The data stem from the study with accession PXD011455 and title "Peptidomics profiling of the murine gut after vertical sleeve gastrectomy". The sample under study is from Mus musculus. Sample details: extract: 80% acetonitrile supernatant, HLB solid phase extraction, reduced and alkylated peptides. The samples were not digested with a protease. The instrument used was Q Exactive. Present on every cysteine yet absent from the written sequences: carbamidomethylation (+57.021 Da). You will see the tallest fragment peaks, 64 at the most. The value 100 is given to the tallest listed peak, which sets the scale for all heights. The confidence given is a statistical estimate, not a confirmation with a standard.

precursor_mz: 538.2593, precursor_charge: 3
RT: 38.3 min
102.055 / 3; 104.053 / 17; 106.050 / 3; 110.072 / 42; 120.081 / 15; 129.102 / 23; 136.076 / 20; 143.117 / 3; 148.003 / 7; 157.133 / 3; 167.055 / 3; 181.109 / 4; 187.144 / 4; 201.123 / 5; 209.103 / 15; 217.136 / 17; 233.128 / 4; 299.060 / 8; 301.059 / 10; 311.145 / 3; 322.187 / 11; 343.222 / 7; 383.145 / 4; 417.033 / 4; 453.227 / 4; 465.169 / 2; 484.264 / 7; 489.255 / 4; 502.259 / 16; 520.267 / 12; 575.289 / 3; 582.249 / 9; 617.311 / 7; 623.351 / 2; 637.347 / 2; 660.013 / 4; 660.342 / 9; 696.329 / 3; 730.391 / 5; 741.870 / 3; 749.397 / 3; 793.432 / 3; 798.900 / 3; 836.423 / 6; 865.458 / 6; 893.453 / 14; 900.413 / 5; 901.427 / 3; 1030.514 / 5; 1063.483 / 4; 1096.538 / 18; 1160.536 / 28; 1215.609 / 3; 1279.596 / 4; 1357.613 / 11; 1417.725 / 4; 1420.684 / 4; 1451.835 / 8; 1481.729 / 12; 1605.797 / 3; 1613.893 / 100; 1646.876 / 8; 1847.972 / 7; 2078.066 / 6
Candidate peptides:
  MLAHPYGFTRVM[Oxidation]SS - firm
Calculated mass: 1611.7538 Da
Explained intensity: 37%
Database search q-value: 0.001
Measured neutral mass: 1611.756 Da
Order not shown by the fragments: L2-H4, G7-F8, T9-M12
Marked peaks: imm. M 104.05; y1 106.05; imm. H 110.07; imm. F 120.08; imm. Y 136.08; a2 217.14; internal LAH 322.19; b4 453.23; y6 696.33; y8-CH4SO 836.42; y8 900.41; y9 1063.48; y10-CH4SO 1096.54; y10 1160.54; y11-H2O 1279.60; y13-CH4SO 1417.73; b12 1420.68; y13 1481.73